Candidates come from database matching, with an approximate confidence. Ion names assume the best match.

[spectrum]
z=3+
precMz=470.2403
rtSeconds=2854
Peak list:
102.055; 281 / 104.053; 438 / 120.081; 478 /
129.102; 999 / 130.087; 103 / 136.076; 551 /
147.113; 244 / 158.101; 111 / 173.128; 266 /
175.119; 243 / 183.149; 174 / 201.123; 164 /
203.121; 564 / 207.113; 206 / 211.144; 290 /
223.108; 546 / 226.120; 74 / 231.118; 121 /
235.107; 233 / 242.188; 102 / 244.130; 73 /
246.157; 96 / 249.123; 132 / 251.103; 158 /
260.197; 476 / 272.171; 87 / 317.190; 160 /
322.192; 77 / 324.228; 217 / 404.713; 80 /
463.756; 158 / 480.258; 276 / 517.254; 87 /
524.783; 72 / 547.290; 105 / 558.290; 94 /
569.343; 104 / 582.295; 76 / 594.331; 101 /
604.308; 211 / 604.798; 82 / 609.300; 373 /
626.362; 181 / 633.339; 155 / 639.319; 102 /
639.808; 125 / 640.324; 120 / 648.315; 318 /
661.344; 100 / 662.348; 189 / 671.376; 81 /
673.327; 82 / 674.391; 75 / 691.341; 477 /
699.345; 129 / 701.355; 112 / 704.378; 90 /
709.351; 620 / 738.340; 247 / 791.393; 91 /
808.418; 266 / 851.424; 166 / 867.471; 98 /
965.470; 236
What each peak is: 175.119 (y1); 246.157 (y2); 317.190 (y3); 480.258 (y4); 609.300 (y5); 738.340 (y6); 851.424 (y7); 965.470 (y8); 547.290 (y9^2); 604.798 (y10^2); 648.315 (y11^2); 201.123 (b2); 558.290 (b5); 671.376 (b6); 639.319 (y11-H2O^2); 639.808 (y11-NH3^2); 173.128 (a2); 102.055 (immonium E); 136.076 (immonium Y)
Likeliest peptide: LSDKNLEEYAAR
Confidence: 99%
Modified residues: none
Chemical formula: C60H97N17O22
Monoisotopic mass: 1407.6994 Da
Precursor mass error: -0.2 ppm
Explained intensity: 29%
Backbone bonds with an ion: 11 of 11
From protein: 4-diphosphocytidyl-2-C-methyl-D-erythritol kinase (ispE, A0A6N2SG14)
Protein positions: 121-132
Observed mass: 1407.699 Da
Order not fixed by the main ion series: none

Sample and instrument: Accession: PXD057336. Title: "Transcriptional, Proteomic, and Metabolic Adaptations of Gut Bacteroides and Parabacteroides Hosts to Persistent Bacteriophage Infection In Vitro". The protease used was trypsin. Measured on Orbitrap Exploris 480 (HCD).